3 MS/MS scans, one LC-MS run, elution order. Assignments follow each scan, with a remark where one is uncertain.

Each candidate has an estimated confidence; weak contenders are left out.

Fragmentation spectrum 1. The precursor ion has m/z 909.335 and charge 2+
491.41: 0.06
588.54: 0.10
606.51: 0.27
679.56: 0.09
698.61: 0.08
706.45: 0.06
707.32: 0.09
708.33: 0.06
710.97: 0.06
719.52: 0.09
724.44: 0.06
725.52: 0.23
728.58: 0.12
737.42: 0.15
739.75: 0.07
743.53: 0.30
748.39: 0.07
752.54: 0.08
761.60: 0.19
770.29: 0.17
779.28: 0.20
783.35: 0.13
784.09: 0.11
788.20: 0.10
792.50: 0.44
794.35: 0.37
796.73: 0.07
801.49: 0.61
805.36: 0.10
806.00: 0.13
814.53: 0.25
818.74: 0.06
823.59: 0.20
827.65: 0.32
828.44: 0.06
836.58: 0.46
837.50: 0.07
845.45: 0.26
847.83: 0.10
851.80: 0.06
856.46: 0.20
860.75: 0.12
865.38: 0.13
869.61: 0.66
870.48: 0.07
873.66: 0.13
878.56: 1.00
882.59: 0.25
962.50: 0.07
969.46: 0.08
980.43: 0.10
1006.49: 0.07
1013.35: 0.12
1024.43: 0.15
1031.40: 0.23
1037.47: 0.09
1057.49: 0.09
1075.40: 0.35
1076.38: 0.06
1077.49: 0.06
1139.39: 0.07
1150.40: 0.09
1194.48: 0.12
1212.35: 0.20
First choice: TDTSHHDQDHPTFNK plus a calcium ion in place of two protons (+37.947 Da), site not determined
P(correct): 90%
Not ruled out: n/a
Source protein: Alpha-1-antitrypsin (SERPINA1, P01009)
Protein positions: 35-49
Fragment matches: 801.49 -> y13^2+, 836.58 -> b14^2+, 794.35 -> b7, 1075.40 -> b9, 743.53 -> y6, 606.51 -> y5, 725.52 -> y6-H2O, 1212.35 -> b10, 1024.43 -> y8, 1194.48 -> b10-H2O, 679.56 -> b6, 707.32 -> y11^2+, 1057.49 -> b9-H2O, 1006.49 -> y8-H2O, 1139.39 -> y9, 491.41 -> y4-H2O, 1076.38 -> b9 M+1

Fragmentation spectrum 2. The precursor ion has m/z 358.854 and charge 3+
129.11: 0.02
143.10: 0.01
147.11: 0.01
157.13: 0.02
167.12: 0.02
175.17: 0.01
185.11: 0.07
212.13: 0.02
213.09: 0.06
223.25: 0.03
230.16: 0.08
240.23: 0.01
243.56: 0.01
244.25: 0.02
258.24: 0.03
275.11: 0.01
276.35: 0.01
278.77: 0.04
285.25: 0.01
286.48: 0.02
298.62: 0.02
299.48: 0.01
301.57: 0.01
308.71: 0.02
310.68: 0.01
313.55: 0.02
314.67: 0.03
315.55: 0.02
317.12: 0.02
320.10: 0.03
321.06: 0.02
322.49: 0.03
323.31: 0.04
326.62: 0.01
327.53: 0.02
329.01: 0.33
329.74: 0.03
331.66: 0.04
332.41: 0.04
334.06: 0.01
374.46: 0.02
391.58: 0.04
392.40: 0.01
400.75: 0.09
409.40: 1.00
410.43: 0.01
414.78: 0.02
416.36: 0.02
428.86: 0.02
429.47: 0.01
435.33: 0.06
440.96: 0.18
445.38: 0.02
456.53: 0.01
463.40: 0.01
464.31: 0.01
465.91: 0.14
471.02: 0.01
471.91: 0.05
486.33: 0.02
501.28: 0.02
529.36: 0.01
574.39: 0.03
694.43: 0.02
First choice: (cam)-SLNEEAVKK
P(correct): 80%
Not ruled out: n/a
Fragment matches: 409.40 -> y7^2+, 465.91 -> y8^2+, 230.16 -> a2, 223.25 -> y4^2+, 574.39 -> y5, 445.38 -> y4, 374.46 -> y3

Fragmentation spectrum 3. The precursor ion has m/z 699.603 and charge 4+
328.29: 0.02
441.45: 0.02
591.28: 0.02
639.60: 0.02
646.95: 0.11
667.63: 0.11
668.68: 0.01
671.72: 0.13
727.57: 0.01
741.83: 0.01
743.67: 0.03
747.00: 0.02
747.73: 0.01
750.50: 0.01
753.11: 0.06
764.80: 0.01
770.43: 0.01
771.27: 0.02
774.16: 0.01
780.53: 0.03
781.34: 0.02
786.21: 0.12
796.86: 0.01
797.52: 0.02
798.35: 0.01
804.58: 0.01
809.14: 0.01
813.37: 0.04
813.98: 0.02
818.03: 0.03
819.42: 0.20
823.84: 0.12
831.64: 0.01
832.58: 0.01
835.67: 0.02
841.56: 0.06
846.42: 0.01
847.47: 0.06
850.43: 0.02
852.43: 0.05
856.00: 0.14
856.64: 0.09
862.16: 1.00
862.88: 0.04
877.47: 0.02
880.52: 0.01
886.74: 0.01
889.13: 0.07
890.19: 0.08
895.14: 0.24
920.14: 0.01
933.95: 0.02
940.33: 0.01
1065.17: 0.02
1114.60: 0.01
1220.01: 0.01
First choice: IVDLVKELDRDTVFALVNYIFFK plus a calcium ion in place of two protons (+37.947 Da), site not determined
P(correct): 90%
Not ruled out: n/a
Source protein: Alpha-1-antitrypsin (SERPINA1, P01009)
Protein positions: 193-215
Fragment matches: 862.16 -> y21^3+, 895.14 -> y22^3+, 856.00 -> y21-H2O^3+, 823.84 -> y20^3+, 786.21 -> y19^3+ or b20^3+, 841.56 -> b14^2+, 753.11 -> y18^3+, 813.37 -> y6-H2O

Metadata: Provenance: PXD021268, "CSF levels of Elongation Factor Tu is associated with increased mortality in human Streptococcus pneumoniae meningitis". The sample is from Homo sapiens. Conditions of this sample: material: cerebrospinal fluid; clinical group: pneumococcal meningitis; time: hospital admission, before antibiotics. The enzyme used for digestion was trypsin. Spectra were acquired by CID fragmentation; the instrument was LTQ Orbitrap. Fragments were measured at unit resolution, so match them within 0.5 m/z.